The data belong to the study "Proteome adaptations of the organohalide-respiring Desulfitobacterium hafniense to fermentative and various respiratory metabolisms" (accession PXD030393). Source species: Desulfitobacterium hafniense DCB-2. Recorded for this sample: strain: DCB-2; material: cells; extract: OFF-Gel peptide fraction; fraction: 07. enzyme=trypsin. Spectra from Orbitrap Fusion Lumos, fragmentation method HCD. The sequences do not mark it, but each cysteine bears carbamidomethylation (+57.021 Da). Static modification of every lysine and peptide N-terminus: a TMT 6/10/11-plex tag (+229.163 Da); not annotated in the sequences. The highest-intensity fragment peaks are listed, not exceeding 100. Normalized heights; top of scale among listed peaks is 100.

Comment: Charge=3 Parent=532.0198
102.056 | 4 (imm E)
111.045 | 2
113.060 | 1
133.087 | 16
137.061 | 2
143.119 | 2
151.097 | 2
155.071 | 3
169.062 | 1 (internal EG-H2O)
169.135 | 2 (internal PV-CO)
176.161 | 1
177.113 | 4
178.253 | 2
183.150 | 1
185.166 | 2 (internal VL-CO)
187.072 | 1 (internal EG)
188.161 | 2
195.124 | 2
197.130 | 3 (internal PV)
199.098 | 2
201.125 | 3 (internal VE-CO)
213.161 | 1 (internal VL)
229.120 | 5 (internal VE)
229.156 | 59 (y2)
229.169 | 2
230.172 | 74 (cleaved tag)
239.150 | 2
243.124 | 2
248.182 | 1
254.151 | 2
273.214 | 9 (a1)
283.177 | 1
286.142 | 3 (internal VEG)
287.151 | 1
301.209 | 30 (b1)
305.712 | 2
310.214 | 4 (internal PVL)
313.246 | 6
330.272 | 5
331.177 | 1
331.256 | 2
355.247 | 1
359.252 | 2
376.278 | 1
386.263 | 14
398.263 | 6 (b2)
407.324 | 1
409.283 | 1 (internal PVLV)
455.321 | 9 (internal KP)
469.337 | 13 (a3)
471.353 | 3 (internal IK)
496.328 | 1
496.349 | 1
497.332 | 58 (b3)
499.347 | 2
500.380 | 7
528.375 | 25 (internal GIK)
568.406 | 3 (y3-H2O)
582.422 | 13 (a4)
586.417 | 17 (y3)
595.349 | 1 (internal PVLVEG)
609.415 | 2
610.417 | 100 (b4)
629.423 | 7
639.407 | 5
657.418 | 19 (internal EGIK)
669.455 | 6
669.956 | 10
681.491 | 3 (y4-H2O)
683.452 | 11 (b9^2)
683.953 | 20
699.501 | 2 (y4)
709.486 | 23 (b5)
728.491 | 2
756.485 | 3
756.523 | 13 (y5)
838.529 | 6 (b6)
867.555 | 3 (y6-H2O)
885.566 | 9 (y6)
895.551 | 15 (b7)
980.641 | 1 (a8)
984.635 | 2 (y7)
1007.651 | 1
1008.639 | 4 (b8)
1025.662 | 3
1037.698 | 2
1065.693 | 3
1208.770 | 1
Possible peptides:
- APVLVEGIKPL	99%
Modifications: only the fixed ones; Calculated monoisotopic mass: 1593.0271 Da; Error: +6.6 ppm; Explained intensity: 78%; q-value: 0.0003; Protein: Isocitrate dehydrogenase [NADP] (Dhaf_1523, B8FP50); Protein positions: 110-120; Organism: Desulfitobacterium hafniense; Precursor neutral mass: 1593.038 Da; Peptide ends: one end was not made by the enzyme